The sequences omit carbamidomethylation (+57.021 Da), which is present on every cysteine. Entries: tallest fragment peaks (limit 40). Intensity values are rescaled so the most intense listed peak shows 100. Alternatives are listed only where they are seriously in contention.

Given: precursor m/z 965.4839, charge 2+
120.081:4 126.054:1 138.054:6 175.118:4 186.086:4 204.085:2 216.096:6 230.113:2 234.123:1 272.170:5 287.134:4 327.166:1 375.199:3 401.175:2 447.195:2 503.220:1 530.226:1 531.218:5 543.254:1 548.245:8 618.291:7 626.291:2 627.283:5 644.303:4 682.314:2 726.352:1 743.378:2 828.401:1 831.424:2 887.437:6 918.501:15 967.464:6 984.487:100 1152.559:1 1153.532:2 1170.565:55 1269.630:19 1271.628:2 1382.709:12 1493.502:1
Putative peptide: TNANFLVWPPCVEVQR
Certainty: confident, 99%
PTMs: only the fixed ones
Mass error: -1.8 ppm
Protein's organism: Homo sapiens
Observed mass: 1928.953 Da
Residues the ladder does not order: T1-N2, P10-Q15
Interpreted peaks: 120.081 -> imm. F, 175.118 -> y1, 186.086 -> internal NA, 216.096 -> b2, 287.134 -> b3, 375.199 -> internal NFL, 401.175 -> b4, 447.195 -> internal NANF, 530.226 -> b5-H2O, 531.218 -> b5-NH3, 548.245 -> b5, 644.303 -> b6-NH3, 887.437 -> y7, 967.464 -> y8-NH3, 984.487 -> y8, 1152.559 -> y9-H2O, 1153.532 -> y9-NH3, 1170.565 -> y9, 1269.630 -> y10, 1382.709 -> y11

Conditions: The biological material was derived from Homo sapiens. Recorded for this sample: strain: peripheral blood mononuclear cells; material: whole cell lysate; extract: affinity pull-down on immobilised UNC0965 (biotinylated UNC0638). Protease used: trypsin. MS/MS acquired on Q Exactive. Charge deconvolution was applied to those fragments whose charge was readable.